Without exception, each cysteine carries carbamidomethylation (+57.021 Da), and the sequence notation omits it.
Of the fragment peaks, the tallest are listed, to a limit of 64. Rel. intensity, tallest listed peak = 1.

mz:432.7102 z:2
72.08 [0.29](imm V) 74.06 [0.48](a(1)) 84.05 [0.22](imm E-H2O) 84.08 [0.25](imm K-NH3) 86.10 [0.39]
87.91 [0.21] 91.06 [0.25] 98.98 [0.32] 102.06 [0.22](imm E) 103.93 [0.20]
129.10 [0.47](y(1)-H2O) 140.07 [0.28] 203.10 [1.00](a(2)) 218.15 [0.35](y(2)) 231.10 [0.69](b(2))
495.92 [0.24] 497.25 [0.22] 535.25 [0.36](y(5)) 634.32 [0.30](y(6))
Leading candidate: TEVGEMAK
Certainty: more likely than not

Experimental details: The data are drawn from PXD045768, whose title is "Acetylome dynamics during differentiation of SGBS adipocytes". Taxon: Homo sapiens. Proteins were digested with trypsin. Measured on Q Exactive HF.